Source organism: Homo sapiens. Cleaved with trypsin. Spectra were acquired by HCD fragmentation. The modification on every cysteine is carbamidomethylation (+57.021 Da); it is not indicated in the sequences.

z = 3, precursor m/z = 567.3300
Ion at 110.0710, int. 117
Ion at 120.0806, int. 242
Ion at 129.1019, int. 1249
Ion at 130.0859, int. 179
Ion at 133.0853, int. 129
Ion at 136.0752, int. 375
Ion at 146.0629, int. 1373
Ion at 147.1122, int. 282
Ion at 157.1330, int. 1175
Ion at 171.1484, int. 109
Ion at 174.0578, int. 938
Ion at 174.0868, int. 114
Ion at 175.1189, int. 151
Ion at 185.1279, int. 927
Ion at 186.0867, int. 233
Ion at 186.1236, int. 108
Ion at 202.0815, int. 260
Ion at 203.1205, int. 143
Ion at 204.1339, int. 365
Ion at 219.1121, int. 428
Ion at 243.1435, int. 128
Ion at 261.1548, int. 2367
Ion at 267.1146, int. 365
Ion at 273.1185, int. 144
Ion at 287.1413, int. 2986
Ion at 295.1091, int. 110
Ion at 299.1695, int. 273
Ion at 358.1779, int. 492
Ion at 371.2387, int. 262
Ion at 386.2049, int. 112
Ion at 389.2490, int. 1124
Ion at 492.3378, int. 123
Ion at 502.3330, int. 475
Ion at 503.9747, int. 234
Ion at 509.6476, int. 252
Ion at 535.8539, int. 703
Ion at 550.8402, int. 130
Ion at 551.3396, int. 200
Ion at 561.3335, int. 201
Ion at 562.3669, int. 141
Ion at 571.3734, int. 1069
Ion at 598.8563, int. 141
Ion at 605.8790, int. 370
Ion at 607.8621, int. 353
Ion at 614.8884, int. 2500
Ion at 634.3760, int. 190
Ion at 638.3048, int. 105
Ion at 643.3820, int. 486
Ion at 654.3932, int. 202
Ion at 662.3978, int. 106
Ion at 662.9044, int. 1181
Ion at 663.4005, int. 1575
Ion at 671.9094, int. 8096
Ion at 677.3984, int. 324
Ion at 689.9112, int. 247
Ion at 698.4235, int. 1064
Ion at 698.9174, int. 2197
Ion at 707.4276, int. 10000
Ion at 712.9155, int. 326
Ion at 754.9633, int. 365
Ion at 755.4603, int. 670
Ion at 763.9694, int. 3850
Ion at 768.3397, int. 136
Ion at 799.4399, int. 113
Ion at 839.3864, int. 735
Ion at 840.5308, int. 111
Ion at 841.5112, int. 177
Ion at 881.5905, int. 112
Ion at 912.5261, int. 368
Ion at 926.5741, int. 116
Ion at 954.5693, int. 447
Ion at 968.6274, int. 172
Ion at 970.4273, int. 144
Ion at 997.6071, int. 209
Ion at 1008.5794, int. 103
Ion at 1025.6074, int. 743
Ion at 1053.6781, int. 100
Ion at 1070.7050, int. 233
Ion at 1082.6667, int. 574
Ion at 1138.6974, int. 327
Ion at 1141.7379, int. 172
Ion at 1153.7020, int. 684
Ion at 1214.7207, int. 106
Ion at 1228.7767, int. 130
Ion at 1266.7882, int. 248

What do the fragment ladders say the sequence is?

Precursor (3+) at m/z 567.3300: neutral mass 1698.968 Da.

Reading from the C-terminal end, the y series starts at water plus a proton (19.018):
y1 147.1122: +128.0944 = K
y2 204.1339: +57.0217 = G
y3 261.1548: +57.0209 = G
y4 389.2490: +128.0942 = K
y5 502.3330: +113.0840 = L/I
y? 1070.7050: +568.3720 = residues not identified by this step
y? 1141.7379: +71.0329 = A
y? 1228.7767: +87.0388 = S
Intact peptide (MH+) less the final y ion: 471.20 = residues not identified by this step

b series, N-terminal residue first, counted from a proton (1.007):
b1 174.0578: +173.0505 = M with the terminal +42.01
b2 287.1413: +113.0835 = L/I
b3 358.1779: +71.0366 = A

b 358.1779 plus y 1228.7767 differs from the neutral mass plus two protons by 114.03 = N

Combined: (ac)-MLANSA[568.3720 Da]LKGGK. These steps give only the mass of each gap. L = Leu or Ile.

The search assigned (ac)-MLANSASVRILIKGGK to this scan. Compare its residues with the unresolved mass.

568.3720: SVRIL, 568.370 by calculation
Calculated mass 1698.981 Da; observed 1698.968 Da.

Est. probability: 0.90
Annotated peaks:
129.1019 y1-H2O+
130.0859 y1-NH3+
146.0629 a1+
147.1122 y1+
157.1330 int. LA-CO
174.0578 b1+
174.0868 int. NS-CO
185.1279 int. LA
186.0867 int. AN
186.1236 y2-H2O+
202.0815 int. NS
204.1339 y2+
243.1435 y3-H2O+
261.1548 y3+
273.1185 int. ANS
287.1413 b2+
299.1695 int. LAN
358.1779 b3+
371.2387 y4-H2O+
386.2049 int. LANS
389.2490 y4+
492.3378 y9++
502.3330 y5+
509.6476 y15+++
535.8539 y10++
561.3335 prec-H2O+++
562.3669 y11-H2O++
571.3734 y11++
605.8790 y12-H2O++
614.8884 y12++
662.9044 y13-H2O++
663.4005 y13-NH3++
671.9094 y13++
698.4235 y14-H2O++
698.9174 y14-NH3++
707.4276 y14++
754.9633 y15-H2O++
755.4603 y15-NH3++
763.9694 y15++
1053.6781 y10-NH3+
1070.7050 y10+
1141.7379 y11+
1228.7767 y12+